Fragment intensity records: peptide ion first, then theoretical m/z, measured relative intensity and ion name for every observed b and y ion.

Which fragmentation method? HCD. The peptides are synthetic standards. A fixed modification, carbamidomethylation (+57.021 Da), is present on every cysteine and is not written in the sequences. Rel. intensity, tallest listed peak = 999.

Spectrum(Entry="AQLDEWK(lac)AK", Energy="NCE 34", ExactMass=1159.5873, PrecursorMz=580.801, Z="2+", mz=[147.11, 200.10, 218.15, 313.19, 418.27, 428.21, 604.35, 733.39, 848.41, 961.50], intensity=[134, 882, 141, 52, 339, 13, 286, 317, 614, 999], ann=["y1", "b2", "y2", "b3", "y3", "b4", "y4", "y5", "y6", "y7"])

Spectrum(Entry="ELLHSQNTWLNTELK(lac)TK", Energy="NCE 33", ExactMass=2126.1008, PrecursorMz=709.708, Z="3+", mz=[147.11, 243.13, 248.16, 411.71, 448.28, 462.23, 493.28, 561.36, 580.31, 690.40, 708.37, 710.38, 791.45, 822.41, 905.49, 923.46, 1018.58, 1109.54, 1204.66, 1222.62], intensity=[457, 147, 336, 62, 504, 221, 155, 469, 90, 354, 193, 265, 623, 329, 999, 737, 675, 302, 154, 69], ann=["y1", "b2", "y2", "b7^2+", "y3", "b8^2+", "b4", "y4", "b5", "y5", "b6", "y11^2+", "y6", "b7", "y7", "b8", "y8", "b9", "y9", "b10"])

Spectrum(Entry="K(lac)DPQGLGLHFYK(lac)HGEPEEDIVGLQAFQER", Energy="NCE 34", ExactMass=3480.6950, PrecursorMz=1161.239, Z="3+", mz=[175.12, 304.16, 316.15, 650.33, 778.38, 948.49, 1047.56, 1160.64, 1275.67, 1328.66, 1630.81, 1816.87], intensity=[881, 185, 680, 305, 338, 999, 759, 668, 341, 230, 718, 314], ann=["y1", "y2", "b2", "y5", "y6", "y8", "y9", "y10", "y11", "b11", "y14", "y16"])

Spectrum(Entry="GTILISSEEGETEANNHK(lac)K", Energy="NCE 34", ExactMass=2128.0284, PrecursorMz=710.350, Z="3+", mz=[147.11, 159.08, 272.16, 347.23, 385.24, 392.21, 484.29, 498.33, 507.25, 571.78, 598.33, 600.29, 664.81, 712.37, 729.33, 772.84, 783.41, 816.36, 872.90, 912.45, 929.44, 987.50, 1013.50, 1142.54, 1199.57, 1328.61, 1457.65, 1544.68, 1631.71], intensity=[169, 145, 754, 350, 512, 16, 238, 53, 63, 25, 190, 230, 191, 271, 151, 331, 553, 999, 457, 400, 200, 21, 788, 217, 752, 361, 89, 103, 118], ann=["y1", "b2", "b3", "y2", "b4", "y6^2+", "y3", "b5", "y8^2+", "y9^2+", "y4", "y10^2+", "y11^2+", "y5", "y12^2+", "y13^2+", "y6", "y14^2+", "y15^2+", "y7", "y16^2+", "b10", "y8", "y9", "y10", "y11", "y12", "y13", "y14"])

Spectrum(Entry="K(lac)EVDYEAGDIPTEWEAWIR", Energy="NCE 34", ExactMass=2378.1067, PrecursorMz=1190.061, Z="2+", mz=[175.12, 288.20, 330.17, 429.23, 474.28, 544.26, 545.32, 674.36, 707.32, 836.37, 860.44, 989.48, 1046.46, 1079.45, 1090.53, 1187.58, 1300.67, 1415.70, 1472.72, 1543.75, 1672.80, 1835.86, 1950.89], intensity=[184, 69, 453, 218, 63, 210, 179, 73, 57, 55, 178, 55, 31, 44, 55, 999, 354, 94, 267, 273, 130, 50, 47], ann=["y1", "y2", "b2", "b3", "y3", "b4", "y4", "y5", "b5", "b6", "y6", "y7", "b17^2+", "b9", "y8", "y9", "y10", "y11", "y12", "y13", "y14", "y15", "y16"])

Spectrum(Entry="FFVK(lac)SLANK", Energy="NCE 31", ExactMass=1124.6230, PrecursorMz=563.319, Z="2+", mz=[147.11, 261.16, 295.14, 332.19, 341.18, 366.72, 394.21, 416.25, 433.24, 445.28, 489.78, 532.31, 594.33, 681.36, 732.43, 794.44, 831.49, 865.48, 978.56], intensity=[277, 244, 931, 183, 8, 32, 112, 196, 5, 305, 145, 708, 46, 29, 757, 14, 999, 3, 187], ann=["y1", "y2", "b2", "y3", "b5^2+", "y6^2+", "b3", "y7^2+", "b7^2+", "y4", "y8^2+", "y5", "b4", "b5", "y6", "b6", "y7", "b7", "y8"])

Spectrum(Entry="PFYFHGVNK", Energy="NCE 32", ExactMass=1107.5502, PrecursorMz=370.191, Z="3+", mz=[147.11, 245.13, 261.16, 277.66, 346.66, 351.19, 360.22, 375.17, 408.19, 417.25, 424.71, 432.72, 481.73, 506.26, 554.30, 692.32, 701.37, 749.34, 848.41, 864.44], intensity=[999, 499, 383, 289, 187, 351, 79, 302, 472, 779, 79, 452, 62, 394, 556, 20, 595, 46, 15, 145], ann=["y1", "b2", "y2", "y5^2+", "b5^2+", "y6^2+", "y3", "b6^2+", "b3", "y4", "b7^2+", "y7^2+", "b8^2+", "y8^2+", "y5", "b5", "y6", "b6", "b7", "y7"])

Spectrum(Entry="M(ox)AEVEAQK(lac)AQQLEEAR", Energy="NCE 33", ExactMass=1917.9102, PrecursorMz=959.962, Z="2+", mz=[175.12, 219.08, 246.16, 348.12, 375.20, 447.19, 504.24, 576.23, 617.33, 647.27, 745.38, 775.33, 873.44, 944.48, 975.45, 1046.48, 1144.60, 1272.65, 1343.69, 1472.73, 1571.80, 1700.84, 1771.88], intensity=[225, 916, 267, 999, 219, 200, 227, 124, 217, 71, 228, 55, 420, 871, 37, 37, 652, 457, 763, 670, 354, 138, 27], ann=["y1", "b2", "y2", "b3", "y3", "b4", "y4", "b5", "y5", "b6", "y6", "b7", "y7", "y8", "b8", "b9", "y9", "y10", "y11", "y12", "y13", "y14", "y15"])